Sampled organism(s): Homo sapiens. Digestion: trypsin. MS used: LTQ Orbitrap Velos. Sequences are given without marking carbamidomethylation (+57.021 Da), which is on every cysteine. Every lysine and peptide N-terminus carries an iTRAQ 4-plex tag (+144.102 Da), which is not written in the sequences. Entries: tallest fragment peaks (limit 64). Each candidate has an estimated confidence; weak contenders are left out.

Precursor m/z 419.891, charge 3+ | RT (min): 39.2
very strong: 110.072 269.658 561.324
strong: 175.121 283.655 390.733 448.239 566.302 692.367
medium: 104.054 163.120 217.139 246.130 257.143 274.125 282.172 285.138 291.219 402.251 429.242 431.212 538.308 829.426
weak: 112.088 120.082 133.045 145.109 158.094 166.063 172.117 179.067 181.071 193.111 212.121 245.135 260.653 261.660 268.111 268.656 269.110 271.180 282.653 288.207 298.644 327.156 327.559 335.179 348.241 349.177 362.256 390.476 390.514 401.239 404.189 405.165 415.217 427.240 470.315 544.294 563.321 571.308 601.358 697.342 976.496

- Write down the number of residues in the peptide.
  8 residues.

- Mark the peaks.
  M immonium (104.054), H immonium (110.072), R-NH3 immonium (112.088), F immonium (120.082), C(cam) immonium (133.045), y1-NH3 (158.094), y1 (175.121), int(MI-CO) (217.139), int(MI) (245.135), int(IC-CO) (246.130), int(FH-CO) (257.143), int(HM) (269.110), y2-NH3 (271.180), int(IC) (274.125), b1 (282.172), b3++ (283.655), int(FH) (285.138), y2 (288.207), b4++ (349.177), int(MIC) (405.165), y6++ (415.217), b2 (429.242), y3-NH3 (431.212), y3 (448.239), a3 (538.308), y4-NH3 (544.294), y4 (561.324), b3 (566.302), y5 (692.367), b4 (697.342), y6 (829.426), y7 (976.496)

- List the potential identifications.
  HFHMICIR
P(correct): 90%

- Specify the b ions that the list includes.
  b1, b2, b3 and b4.

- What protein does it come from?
  MRG/MORF4L-binding protein (MRGBP, Q9NV56), residues 54 to 61.